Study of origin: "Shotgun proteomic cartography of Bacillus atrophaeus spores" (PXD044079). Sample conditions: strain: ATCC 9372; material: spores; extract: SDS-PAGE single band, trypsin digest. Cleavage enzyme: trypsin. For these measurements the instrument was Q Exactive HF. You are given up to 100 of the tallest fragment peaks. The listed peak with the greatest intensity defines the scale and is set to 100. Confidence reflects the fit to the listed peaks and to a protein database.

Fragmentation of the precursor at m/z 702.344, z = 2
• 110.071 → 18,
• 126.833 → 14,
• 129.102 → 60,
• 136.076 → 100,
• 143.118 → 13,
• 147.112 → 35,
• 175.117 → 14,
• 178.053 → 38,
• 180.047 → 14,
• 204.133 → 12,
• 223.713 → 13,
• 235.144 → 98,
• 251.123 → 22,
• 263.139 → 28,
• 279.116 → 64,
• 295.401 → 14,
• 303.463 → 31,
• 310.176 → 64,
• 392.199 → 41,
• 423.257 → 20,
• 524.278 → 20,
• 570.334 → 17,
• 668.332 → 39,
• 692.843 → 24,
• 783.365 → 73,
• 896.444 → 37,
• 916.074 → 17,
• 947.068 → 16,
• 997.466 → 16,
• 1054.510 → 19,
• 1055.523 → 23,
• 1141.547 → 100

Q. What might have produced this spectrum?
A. VYSGTLDSGSYVR (confidence 0.99)

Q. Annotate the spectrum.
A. 1141.547 y11, 136.076 imm. Y, 235.144 a2, 783.365 y7, 668.332 y6, 896.444 y8, 263.139 b2, 524.278 y4, 1054.510 y10, 175.117 y1